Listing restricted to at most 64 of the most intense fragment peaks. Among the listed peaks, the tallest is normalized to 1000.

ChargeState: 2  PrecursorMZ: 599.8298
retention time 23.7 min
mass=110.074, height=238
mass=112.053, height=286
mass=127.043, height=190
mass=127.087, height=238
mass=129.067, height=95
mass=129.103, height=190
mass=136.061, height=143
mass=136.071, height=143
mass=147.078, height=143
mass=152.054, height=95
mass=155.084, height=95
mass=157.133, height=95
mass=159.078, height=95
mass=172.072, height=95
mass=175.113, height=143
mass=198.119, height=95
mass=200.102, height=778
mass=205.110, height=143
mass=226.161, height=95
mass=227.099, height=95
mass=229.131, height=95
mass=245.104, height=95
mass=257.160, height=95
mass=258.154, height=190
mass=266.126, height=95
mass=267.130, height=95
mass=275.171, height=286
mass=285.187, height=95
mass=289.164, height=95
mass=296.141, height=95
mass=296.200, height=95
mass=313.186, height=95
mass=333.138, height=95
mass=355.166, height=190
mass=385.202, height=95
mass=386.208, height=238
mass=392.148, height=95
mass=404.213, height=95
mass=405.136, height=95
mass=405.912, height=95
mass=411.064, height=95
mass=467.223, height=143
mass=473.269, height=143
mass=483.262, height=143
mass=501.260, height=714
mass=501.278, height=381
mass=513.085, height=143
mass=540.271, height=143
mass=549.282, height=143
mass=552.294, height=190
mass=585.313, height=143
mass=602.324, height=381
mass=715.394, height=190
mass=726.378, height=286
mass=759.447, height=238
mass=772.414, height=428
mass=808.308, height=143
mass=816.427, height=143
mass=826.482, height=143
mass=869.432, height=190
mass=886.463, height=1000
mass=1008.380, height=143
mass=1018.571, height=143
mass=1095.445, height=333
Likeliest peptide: AGALNGLTPEQK [confident, 99%]
Formula: C51H87N15O18; Theoretical neutral mass: 1197.6354 Da; Mass error: +8.1 ppm; Cleavages seen: 9 of 11; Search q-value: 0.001; Observed mass: 1197.645 Da; Stretches of unproven order: A1-G2, Q11-K12
Fragment matches:
b2: 129.067
y1-H2O: 129.103
b3: 200.102
y2-H2O: 257.160
y2: 275.171
b4: 313.186
y3-H2O: 386.208
y3: 404.213
b6-NH3: 467.223
y4-H2O: 483.262
y4: 501.260
y5: 602.324
y6: 715.394
y7: 772.414
y8-NH3: 869.432
y8: 886.463

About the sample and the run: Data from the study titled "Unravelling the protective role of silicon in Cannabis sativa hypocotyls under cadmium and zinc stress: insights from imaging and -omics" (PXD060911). The biological material was derived from Cannabis sativa. Sample details: material: hypocotyl; treatment: cadmium + silicon. Peptides were produced with trypsin as the protease. The spectra come from TripleTOF 6600, and fragmentation was by CID.